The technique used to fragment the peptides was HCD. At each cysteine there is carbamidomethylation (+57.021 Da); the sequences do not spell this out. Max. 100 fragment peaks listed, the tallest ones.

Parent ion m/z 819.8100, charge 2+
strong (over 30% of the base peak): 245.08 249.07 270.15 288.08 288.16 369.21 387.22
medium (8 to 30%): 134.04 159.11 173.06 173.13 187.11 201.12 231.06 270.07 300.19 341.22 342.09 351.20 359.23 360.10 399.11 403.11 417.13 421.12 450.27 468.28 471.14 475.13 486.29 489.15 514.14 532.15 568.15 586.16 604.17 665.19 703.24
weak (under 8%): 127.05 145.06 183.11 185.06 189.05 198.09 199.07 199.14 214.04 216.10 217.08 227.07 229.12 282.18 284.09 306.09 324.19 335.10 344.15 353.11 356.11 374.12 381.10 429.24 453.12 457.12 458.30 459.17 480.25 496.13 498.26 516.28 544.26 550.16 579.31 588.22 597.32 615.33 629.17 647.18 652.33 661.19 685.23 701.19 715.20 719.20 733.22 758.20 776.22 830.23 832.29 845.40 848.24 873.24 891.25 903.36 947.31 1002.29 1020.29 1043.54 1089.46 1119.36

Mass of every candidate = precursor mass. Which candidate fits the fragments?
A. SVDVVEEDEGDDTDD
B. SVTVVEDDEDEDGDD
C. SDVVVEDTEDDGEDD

B
Count of matched b and y ions: 3 for A, 12 for B and 6 for C.

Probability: 0.99
Labelled peaks: b4-H2O 369.21, b3-H2O 270.15, b4 387.22, b3 288.16, y3-H2O 288.08, y2 249.07, int(ED) 245.08, int(EDD) 360.10, y1 134.04, b2 187.11, int(DG) 173.06, a2 159.11, b5 486.29, int(VT) 201.12, b5-H2O 468.28, y5-H2O 532.15, int(EDD-H2O) 342.09, y4 421.12, int(EDDE) 489.15, y2-H2O 231.06, int(VT-CO) 173.13, int(VTV) 300.19, int(DDED) 475.13, y4-H2O 403.11, int(DEDG) 417.13, y6 665.19, a4 359.23, int(VE) 229.12, y3 306.09, b6-H2O 597.32, int(ED-H2O) 227.07, int(VT-H2O) 183.11, int(VEDD) 459.17, int(ED-CO) 217.08, int(DG-CO) 145.06, y7-H2O 776.22, y6-H2O 647.18, a5 458.30, y8-H2O 891.25, int(VED) 344.15, int(VTV-H2O) 282.18, b6 615.33, b10 1089.46, int(TVVE) 429.24, int(VV) 199.14, int(EDE-H2O) 356.11, int(EDE) 374.12, b8 845.40